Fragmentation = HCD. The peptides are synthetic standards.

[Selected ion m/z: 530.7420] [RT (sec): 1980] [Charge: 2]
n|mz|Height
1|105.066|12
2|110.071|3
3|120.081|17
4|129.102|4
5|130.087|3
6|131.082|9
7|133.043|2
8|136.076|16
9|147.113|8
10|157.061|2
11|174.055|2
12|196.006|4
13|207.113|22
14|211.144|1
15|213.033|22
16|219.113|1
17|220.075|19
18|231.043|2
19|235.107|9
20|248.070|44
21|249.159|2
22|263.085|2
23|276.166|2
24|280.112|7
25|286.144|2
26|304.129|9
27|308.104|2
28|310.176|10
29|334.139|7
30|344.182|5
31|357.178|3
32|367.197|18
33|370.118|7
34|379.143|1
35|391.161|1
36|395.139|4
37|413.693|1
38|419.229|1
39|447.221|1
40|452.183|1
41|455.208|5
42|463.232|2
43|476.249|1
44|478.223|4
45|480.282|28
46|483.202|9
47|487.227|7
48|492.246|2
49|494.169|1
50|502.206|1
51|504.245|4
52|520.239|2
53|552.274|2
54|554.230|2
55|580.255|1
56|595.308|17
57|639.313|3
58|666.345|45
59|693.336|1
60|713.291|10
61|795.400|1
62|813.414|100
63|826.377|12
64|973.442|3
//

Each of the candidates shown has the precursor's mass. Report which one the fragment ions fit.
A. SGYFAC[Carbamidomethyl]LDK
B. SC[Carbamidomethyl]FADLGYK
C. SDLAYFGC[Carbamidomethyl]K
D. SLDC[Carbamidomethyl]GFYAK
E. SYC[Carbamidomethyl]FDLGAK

B - SC[Carbamidomethyl]FADLGYK. How many b and y ions does each candidate match? 3 for A, 11 for B, 3 for C, 3 for D and 3 for E.

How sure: firm, 99%
Ion assignments:
- immonium F, 120.081
- y1-18, 129.102
- y1-17, 130.087
- immonium C(cam), 133.043
- immonium Y, 136.076
- y1, 147.113
- internal FA, 219.113
- a2, 220.075
- b2, 248.070
- internal C[Carbamidomethyl]F-28, 280.112
- internal C[Carbamidomethyl]F, 308.104
- y2, 310.176
- internal FAD, 334.139
- internal ADLG, 357.178
- y3, 367.197
- internal C[Carbamidomethyl]FA, 379.143
- b3, 395.139
- internal FADL, 447.221
- y8-18^2+, 478.223
- y4, 480.282
- y8^2+, 487.227
- internal C[Carbamidomethyl]FAD, 494.169
- y5, 595.308
- y6, 666.345
- y7-18, 795.400
- y7, 813.414
- y8, 973.442